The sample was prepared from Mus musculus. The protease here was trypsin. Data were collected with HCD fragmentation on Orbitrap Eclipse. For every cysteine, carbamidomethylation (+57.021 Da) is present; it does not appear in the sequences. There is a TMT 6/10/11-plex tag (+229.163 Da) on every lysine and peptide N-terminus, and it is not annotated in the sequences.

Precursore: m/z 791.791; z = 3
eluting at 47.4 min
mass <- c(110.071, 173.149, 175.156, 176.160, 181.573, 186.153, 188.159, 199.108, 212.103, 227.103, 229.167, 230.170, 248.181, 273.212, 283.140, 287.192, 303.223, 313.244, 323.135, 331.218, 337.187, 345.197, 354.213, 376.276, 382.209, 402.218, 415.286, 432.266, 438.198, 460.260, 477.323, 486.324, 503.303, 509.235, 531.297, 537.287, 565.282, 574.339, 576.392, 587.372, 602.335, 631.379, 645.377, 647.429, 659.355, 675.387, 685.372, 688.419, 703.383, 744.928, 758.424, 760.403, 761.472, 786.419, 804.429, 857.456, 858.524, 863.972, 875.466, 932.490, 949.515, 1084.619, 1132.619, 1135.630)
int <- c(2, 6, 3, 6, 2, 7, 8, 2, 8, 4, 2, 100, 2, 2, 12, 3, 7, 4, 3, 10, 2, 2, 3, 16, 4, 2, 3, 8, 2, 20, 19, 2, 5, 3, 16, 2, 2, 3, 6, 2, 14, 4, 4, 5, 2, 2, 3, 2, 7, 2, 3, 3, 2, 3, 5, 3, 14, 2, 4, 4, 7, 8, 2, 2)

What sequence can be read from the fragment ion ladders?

A precursor at m/z 791.791 with charge 3+ means a neutral mass of 2372.351 Da.

With water plus a proton (19.018) as the starting point, the y ladder from the C-terminus reads:
y1 376.276: +357.258 = K(+229.16)
y2 477.323: +101.047 = T
y3 576.392: +99.069 = V
y4 647.429: +71.037 = A
y5 761.472: +114.043 = N
y6 858.524: +97.052 = P
y8 1084.619: +226.095 = a gap that may be E + P (this step gives no order)
From the end of the y ladder to the whole peptide (MH+): 1288.74 = an unassigned stretch

From the N-terminus, the b series, with one proton (1.007) as its origin:
b1 331.218: +330.211 = T with the terminal +229.16
b2 460.260: +129.042 = E
b3 531.297: +71.037 = A
b4 602.335: +71.038 = A
b5 703.383: +101.048 = T
b6 804.429: +101.046 = T
b7 875.466: +71.037 = A
b8 932.490: +57.024 = G

Joining the ladders at b 932.490 and y 1084.619: 357.26 = K(+229.16)

What the steps support is TEAATTAGK<gap 226.095>PNAVTK; they leave the rest open.

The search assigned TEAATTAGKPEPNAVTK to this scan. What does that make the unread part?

226.095 = PE (calculated 226.095)
Calculated mass 2372.352 Da; observed 2372.351 Da.

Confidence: 0.99
Fragment assignments: int(PE-CO) at 199.108; int(PN) at 212.103; int(PE) at 227.103; intact tag at 230.170; int(PNA) at 283.140; a1 at 303.223; b1 at 331.218; y1 at 376.276; int(PNAV) at 382.209; int(GK) at 415.286; a2 at 432.266; int(PEPN) at 438.198; b2 at 460.260; y2 at 477.323; int(AGK) at 486.324; a3 at 503.303; int(PEPNA) at 509.235; b3 at 531.297; a4 at 574.339; y3 at 576.392; int(TAGK) at 587.372; b4 at 602.335; b9++ at 645.377; y4 at 647.429; a5 at 675.387; b5-H2O at 685.372; b5 at 703.383; b11++ at 758.424; y5 at 761.472; b6-H2O at 786.419; b6 at 804.429; b7-H2O at 857.456; y6 at 858.524; b13++ at 863.972; b7 at 875.466; b8 at 932.490; y8 at 1084.619